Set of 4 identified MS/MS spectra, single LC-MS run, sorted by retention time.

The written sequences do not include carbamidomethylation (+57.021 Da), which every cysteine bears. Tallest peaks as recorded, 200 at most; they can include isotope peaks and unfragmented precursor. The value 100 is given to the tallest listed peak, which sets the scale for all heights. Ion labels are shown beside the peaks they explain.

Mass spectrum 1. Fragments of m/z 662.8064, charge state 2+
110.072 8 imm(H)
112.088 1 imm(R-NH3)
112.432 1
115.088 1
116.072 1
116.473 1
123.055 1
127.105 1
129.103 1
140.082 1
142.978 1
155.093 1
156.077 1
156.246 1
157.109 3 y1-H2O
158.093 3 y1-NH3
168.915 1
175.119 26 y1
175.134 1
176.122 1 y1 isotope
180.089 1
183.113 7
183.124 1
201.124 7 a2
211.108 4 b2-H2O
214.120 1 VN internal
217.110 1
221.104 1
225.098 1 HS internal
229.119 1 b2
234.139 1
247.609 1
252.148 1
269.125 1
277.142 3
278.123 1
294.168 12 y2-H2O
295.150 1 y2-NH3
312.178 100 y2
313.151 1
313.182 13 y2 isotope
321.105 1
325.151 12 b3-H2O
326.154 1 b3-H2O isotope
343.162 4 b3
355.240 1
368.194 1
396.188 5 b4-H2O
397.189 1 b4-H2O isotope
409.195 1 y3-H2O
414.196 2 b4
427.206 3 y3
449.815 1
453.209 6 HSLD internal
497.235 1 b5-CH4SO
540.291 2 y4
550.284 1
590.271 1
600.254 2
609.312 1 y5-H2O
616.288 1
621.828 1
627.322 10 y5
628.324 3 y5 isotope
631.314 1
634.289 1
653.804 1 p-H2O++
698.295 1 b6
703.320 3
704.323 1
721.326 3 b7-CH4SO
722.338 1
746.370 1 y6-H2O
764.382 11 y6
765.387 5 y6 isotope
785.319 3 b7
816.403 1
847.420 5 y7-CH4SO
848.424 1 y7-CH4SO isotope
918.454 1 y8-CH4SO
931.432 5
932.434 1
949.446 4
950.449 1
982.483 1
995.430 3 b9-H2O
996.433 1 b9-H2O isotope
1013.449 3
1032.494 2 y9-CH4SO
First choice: EVNAM[Oxidation]HSLDHR
Est. probability: 99%
Chemical formula: C53H85N19O19S | Calculated mass: 1323.5990 Da | Explained intensity: 82% | Source protein: Activated CDC42 kinase 1 (TNK2, Q07912) | Residues: 177-187

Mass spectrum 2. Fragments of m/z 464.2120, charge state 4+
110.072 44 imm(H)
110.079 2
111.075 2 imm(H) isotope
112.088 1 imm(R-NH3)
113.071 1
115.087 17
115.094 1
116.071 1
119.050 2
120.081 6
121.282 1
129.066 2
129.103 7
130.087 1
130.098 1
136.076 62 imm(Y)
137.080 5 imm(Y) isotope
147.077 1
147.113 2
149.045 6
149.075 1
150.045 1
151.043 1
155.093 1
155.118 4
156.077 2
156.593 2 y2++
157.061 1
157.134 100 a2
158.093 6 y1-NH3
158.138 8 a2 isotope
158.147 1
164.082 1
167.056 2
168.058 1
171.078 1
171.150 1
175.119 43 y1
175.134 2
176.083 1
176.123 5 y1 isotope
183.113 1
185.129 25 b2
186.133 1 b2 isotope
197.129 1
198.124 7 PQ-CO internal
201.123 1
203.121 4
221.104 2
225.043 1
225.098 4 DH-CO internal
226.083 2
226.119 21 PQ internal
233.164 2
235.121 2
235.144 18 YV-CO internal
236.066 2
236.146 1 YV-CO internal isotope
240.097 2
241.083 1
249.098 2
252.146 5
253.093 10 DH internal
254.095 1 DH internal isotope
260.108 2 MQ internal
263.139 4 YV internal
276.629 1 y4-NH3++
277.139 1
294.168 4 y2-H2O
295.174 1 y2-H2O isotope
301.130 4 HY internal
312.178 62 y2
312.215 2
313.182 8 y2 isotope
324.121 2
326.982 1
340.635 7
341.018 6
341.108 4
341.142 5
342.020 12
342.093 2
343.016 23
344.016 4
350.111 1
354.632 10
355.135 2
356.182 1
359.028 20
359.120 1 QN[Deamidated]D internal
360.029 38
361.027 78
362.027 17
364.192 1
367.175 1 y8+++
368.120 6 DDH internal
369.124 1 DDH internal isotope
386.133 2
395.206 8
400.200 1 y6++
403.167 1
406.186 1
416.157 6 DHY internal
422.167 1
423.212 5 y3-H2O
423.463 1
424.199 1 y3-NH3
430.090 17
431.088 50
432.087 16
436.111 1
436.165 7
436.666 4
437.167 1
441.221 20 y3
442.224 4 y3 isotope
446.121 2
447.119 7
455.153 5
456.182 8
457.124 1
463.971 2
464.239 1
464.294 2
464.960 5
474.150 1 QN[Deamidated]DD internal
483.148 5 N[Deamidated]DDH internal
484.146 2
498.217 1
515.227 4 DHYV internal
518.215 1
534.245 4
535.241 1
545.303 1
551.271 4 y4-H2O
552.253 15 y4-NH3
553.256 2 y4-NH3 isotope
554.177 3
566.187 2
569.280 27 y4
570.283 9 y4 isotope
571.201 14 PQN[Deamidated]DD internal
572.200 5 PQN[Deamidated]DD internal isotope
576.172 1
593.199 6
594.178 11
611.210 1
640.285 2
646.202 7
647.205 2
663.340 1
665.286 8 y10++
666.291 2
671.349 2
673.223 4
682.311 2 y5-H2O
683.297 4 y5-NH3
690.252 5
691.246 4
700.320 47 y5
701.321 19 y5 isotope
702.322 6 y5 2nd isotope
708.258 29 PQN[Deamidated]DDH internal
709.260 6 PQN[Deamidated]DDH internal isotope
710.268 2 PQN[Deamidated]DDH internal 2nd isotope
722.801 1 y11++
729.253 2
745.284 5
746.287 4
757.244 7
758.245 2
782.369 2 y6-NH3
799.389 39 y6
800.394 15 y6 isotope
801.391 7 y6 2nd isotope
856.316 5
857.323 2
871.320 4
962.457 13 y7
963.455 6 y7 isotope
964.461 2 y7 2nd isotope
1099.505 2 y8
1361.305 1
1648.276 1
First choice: ALPQN[Deamidated]DDHYVMQEHR
Est. probability: 95%
Next best: ALPQ[Deamidated]NDDHYVMQEHR (5%)
The peaks do not settle the modification site.
Chemical formula: C78H116N24O27S | Calculated mass: 1852.8162 Da | Explained intensity: 58% | Source protein: Activated CDC42 kinase 1 (TNK2, Q07912) | Residues: 276-290

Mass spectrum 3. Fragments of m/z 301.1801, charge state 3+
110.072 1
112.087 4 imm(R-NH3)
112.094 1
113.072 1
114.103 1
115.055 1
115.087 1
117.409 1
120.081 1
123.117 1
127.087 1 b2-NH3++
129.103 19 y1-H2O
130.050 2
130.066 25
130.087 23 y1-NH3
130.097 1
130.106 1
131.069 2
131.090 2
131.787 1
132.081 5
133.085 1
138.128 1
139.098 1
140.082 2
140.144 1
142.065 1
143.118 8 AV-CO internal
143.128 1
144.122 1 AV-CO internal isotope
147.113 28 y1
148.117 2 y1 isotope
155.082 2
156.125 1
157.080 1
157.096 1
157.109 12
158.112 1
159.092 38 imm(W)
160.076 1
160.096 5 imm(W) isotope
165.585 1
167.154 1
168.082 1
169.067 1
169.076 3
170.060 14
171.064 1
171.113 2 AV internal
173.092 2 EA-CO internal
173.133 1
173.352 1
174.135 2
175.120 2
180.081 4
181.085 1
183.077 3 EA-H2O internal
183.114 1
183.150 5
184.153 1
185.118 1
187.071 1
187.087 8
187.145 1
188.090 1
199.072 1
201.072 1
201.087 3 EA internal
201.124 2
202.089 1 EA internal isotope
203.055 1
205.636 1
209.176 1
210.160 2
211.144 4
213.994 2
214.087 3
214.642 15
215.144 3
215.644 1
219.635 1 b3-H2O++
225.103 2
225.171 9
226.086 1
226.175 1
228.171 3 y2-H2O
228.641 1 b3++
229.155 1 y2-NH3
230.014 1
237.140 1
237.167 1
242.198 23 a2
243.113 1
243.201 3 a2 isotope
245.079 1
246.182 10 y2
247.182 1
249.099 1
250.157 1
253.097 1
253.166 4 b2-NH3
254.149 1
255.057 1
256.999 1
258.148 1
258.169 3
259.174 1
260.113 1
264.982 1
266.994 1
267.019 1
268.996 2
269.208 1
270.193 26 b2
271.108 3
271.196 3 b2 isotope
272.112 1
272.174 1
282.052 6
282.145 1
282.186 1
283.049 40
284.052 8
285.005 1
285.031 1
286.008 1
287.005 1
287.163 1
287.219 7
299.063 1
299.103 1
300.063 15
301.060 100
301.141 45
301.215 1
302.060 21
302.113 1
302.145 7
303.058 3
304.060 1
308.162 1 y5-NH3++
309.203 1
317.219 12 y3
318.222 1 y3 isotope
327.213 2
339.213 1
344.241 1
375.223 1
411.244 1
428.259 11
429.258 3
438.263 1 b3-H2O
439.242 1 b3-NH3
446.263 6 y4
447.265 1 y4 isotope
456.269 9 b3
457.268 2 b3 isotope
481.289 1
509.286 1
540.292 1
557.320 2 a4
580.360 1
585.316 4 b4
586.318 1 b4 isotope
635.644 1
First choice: RLWEAVK
Est. probability: 98%
Chemical formula: C42H68N12O10 | Calculated mass: 900.5181 Da | Explained intensity: 36% | Source protein: Activated CDC42 kinase 1 (TNK2, Q07912) | Residues: 58-64

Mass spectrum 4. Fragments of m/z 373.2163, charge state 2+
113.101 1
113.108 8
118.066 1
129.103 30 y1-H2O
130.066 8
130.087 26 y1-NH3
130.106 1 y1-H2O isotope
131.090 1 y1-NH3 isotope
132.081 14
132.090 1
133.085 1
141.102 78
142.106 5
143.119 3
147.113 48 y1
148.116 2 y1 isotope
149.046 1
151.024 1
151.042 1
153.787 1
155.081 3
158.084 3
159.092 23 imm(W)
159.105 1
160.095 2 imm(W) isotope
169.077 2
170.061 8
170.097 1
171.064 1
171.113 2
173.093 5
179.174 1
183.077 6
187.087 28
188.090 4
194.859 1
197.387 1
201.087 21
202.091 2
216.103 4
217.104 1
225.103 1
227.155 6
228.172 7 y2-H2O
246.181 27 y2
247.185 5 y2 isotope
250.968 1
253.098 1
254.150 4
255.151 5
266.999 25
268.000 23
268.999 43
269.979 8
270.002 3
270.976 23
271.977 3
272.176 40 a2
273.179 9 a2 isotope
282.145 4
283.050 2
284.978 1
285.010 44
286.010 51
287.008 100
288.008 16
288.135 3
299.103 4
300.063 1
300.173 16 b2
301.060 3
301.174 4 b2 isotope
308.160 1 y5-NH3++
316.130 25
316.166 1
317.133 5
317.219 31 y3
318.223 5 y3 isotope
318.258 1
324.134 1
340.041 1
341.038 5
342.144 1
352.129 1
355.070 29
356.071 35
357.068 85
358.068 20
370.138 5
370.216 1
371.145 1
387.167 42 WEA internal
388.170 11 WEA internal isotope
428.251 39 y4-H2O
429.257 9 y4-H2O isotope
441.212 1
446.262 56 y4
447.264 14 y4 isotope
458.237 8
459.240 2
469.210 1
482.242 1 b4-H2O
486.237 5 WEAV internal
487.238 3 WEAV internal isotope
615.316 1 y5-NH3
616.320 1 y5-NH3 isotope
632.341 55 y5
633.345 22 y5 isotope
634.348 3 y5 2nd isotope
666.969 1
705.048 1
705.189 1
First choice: LWEAVK
Est. probability: 95%
Chemical formula: C36H56N8O9 | Calculated mass: 744.4170 Da | Explained intensity: 40%

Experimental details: The sample is from Homo sapiens. Enzyme used for proteolysis: trypsin. Fragmentation = HCD.